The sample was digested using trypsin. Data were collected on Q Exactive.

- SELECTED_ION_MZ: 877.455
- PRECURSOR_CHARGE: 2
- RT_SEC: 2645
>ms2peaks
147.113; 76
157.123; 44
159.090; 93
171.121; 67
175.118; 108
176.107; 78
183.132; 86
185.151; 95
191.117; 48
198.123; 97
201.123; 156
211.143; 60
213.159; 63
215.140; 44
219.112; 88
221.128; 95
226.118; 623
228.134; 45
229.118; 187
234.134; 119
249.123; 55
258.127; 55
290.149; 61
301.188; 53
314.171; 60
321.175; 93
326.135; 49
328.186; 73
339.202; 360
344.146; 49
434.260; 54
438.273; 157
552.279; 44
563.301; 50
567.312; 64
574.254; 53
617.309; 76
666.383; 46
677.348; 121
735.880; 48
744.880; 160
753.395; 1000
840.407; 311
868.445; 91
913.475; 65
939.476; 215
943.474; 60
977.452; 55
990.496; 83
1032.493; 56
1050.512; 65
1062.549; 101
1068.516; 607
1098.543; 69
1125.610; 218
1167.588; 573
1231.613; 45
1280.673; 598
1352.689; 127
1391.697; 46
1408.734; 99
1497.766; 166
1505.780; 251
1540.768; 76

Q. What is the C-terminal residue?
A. The residue is lysine (K).

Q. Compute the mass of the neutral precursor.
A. 1752.895 Da = 2 × (m/z − 1.00728).

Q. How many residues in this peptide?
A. Residue count: 15.

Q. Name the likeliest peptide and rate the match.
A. FTPQLVEVYNELSSK
Assignment confidence: very high

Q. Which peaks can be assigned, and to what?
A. 147.113: y1; 198.123: internal PQ-28; 201.123: internal LS; 213.159: internal LV; 221.128: a2; 226.118: internal PQ; 229.118: internal VE; 249.123: b2; 321.175: y3; 328.186: internal VEV; 339.202: internal PQL; 434.260: y4; 438.273: internal PQLV; 563.301: y5; 567.312: internal PQLVE; 666.383: internal PQLVEV; 677.348: y6; 744.880: y13-17^2+; 753.395: y13^2+; 840.407: y7; 868.445: p-18^2+; 939.476: y8; 1050.512: y9-18; 1068.516: y9; 1167.588: y10; 1280.673: y11; 1391.697: y12-17; 1408.734: y12; 1505.780: y13

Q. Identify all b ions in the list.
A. b2.

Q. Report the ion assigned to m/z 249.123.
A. For m/z 249.123, the assignment is b2: the first 2 residues (FT), charge 1+.

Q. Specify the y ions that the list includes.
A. y1, y3, y4, y5, y6, y7, y8, y9, y10, y11, y12 and y13.